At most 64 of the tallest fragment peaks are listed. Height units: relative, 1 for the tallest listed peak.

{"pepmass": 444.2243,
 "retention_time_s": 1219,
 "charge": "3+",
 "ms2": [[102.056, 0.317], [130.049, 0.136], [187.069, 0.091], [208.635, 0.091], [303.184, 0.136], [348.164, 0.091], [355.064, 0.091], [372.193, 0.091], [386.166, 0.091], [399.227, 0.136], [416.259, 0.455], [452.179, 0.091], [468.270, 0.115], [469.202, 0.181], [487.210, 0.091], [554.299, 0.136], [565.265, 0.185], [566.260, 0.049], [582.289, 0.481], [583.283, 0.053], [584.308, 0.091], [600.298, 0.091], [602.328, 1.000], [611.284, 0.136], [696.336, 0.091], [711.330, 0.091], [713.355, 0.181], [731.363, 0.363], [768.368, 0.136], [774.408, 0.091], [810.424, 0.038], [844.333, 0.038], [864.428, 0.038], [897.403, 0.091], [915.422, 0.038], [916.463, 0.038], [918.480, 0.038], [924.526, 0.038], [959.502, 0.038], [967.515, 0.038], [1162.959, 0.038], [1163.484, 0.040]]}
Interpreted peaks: a1 102.06, int(EG) 187.07, y3^2+ 208.64, y3-NH3 399.23, y3 416.26, b4-H2O 469.20, b4 487.21, b5-H2O 582.29, b5-NH3 583.28, y5-H2O 584.31, b5 600.30, y5 602.33, b6-H2O 711.33, y6-H2O 713.36, y6 731.36, b8-H2O 897.40, b8 915.42
Assignment: EKDNLEGELQR
ID confidence: 0.90
Mods: none
Molecular formula: C54H91N17O22
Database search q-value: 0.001
Neutral mass: 1329.651 Da

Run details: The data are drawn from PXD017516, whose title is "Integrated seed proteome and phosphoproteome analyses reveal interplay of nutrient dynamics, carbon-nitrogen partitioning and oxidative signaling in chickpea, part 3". The sample was prepared from Cicer arietinum. Digestion protease: trypsin. For these measurements the instrument was TripleTOF 6600.